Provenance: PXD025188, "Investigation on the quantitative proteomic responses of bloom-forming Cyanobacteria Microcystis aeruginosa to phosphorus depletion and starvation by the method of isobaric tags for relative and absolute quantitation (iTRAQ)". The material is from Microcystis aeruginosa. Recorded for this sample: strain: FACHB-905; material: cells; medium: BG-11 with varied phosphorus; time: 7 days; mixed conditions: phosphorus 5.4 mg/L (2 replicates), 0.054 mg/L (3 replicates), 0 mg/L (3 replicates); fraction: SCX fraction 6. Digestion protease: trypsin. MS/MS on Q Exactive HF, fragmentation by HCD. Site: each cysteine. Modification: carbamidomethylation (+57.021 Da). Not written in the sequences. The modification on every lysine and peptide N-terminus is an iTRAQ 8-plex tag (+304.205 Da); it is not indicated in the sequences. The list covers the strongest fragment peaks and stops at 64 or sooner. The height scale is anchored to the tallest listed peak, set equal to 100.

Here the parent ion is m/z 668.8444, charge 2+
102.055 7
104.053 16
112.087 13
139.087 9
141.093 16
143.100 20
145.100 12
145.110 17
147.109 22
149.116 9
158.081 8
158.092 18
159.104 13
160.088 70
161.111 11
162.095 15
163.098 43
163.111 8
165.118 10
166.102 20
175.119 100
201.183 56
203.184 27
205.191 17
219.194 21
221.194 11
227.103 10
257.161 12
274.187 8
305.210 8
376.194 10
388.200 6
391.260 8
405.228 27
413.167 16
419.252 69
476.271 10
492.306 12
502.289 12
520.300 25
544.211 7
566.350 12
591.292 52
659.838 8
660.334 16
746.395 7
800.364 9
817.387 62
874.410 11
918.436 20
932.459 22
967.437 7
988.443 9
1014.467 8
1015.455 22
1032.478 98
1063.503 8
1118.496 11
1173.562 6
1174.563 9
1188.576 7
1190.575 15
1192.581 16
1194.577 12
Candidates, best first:
1) NTPEGEMVR: near certain
Theoretical neutral mass: 1335.6760 Da; Cleavages seen: 6 of 8; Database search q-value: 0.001; Protein's organism: Microcystis aeruginosa; Neutral mass: 1335.674 Da
What each peak is: immonium E 102.055, immonium M 104.053, immonium R-NH3 112.087, y1-NH3 158.092, y1 175.119, internal-PE 227.103, y2-NH3 257.161, y2 274.187, y3-NH3 388.200, a1 391.260, y3 405.228, internal-PEGE 413.167, b1 419.252, a2 492.306, b2-H2O 502.289, b2 520.300, y5 591.292, precursor-H2O++ 659.838, precursor-NH3++ 660.334, b4 746.395, y7-NH3 800.364, y7 817.387, y8 918.436, b6 932.459, b7 1063.503